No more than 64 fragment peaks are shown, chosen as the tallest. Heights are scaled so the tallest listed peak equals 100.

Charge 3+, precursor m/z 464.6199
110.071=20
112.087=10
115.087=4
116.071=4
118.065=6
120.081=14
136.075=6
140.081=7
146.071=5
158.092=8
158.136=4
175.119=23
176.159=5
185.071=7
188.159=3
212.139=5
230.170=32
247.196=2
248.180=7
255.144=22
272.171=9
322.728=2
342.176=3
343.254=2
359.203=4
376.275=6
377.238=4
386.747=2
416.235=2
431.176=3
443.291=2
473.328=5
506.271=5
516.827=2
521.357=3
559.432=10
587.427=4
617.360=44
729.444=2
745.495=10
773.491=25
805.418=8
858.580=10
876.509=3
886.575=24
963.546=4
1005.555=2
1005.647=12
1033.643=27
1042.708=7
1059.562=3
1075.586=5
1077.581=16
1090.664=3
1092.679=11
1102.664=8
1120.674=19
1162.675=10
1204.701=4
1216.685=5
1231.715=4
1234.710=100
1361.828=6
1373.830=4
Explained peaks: y1 at 175.119; y2 at 272.171; y3 at 359.203; y4 at 506.271; y7 at 805.418; b1 at 587.427; b2++ at 322.728; b3 at 773.491; b4 at 886.575; b5 at 1033.643; b6 at 1120.674; y1-NH3 at 158.092; y2-NH3 at 255.144; y3-NH3 at 342.176; b6-H2O at 1102.664; a1 at 559.432; a3 at 745.495; a4 at 858.580; a5 at 1005.647; a6 at 1092.679; imm R-NH3 at 112.087; imm F at 120.081; cleaved tag at 230.170
Best candidate: (tmt)-K(tmt)GELFSPR, probability 99%
PTMs: a TMT 6/10/11-plex tag on the N-terminus and a TMT 6/10/11-plex tag on K1 | Precursor mass error: +2.9 ppm | Intensity explained: 47% | Cleavages seen: 7 of 7 | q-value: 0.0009 | Observed mass: 1390.838 Da | Order not fixed by the main ion series: none

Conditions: Origin (species): Nematostella vectensis. Sample details: material: decellularized mesoglea (extracellular matrix). The proteins were cleaved with trypsin. The mass spectrometer used for acquisition was Q Exactive.